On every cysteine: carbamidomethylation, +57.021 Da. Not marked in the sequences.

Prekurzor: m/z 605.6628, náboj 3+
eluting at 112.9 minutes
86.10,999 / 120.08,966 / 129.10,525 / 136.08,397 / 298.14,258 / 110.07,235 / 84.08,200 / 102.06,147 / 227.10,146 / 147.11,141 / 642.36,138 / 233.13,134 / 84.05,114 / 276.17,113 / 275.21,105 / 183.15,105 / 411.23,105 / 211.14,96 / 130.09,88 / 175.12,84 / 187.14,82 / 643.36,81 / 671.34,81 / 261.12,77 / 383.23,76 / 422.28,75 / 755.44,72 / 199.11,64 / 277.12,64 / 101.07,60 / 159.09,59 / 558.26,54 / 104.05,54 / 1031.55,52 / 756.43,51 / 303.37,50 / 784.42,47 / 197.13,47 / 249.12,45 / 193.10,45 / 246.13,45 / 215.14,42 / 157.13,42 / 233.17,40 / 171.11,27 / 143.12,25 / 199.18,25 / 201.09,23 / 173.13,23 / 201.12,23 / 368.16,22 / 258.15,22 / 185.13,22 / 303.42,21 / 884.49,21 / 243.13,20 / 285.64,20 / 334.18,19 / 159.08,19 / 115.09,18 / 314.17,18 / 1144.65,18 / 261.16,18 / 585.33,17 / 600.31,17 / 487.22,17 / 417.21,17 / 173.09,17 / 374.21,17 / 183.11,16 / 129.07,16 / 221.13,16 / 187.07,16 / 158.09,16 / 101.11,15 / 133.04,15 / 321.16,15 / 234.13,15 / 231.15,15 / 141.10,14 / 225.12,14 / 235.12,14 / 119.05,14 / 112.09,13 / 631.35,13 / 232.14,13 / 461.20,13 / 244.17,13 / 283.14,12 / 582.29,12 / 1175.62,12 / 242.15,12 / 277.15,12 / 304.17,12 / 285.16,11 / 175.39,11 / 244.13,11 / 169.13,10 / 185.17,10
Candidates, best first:
1. LPYPEAIFEIGYFKK [99%]
Chemical formula: C91H131N17O22 | Precursor error: +0.6 ppm | Taxon: Felis catus | Measured neutral mass: 1813.967 Da | Order not fixed by the main ion series: L1-P2, P4-E5
Fragment annotation: 84.05: immonium E-H2O, 84.08: immonium K-NH3, 86.10: immonium L/I, 101.11: immonium K, 102.06: immonium E, 120.08: immonium F, 129.10: y1-H2O, 130.09: y1-NH3, 136.08: immonium Y, 143.12: int. IG-CO, 147.11: y1, 157.13: int. AI-CO, 171.11: int. IG, 173.09: int. EA-CO, 183.15: a2, 185.13: int. AI, 199.11: int. PE-CO, 201.09: int. EA, 211.14: b2, 215.14: int. EI-CO, 225.12: int. EI-H2O, 227.10: int. PE, 233.13: int. PY-CO, 243.13: int. EI, 249.12: int. FE-CO, 261.12: int. PY, 275.21: y2, 276.17: int. FK, 277.12: int. FE, 298.14: int. PEA, 314.17: int. EAI, 334.18: int. IGY, 368.16: int. GYF, 374.21: b3, 411.23: int. PEAI, 422.28: y3, 461.20: int. YPEA, 487.22: int. PYPE, 582.29: b5-H2O, 585.33: y4, 600.31: b5, 642.36: y5, 671.34: b6, 755.44: y6, 756.43: a7, 784.42: b7, 884.49: y7, 1031.55: y8, 1144.65: y9

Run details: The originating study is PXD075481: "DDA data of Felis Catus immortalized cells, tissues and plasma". The sample under study is from Felis catus. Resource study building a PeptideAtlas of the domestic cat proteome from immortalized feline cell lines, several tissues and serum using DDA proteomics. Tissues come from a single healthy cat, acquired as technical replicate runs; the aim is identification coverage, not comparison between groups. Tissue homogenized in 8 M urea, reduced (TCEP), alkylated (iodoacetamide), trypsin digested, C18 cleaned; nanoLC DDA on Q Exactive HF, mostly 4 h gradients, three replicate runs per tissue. Recorded for this sample: material: brain tissue; health: healthy. The digest was prepared with trypsin. Peptides were fragmented with HCD and the spectra were recorded on Q Exactive HF.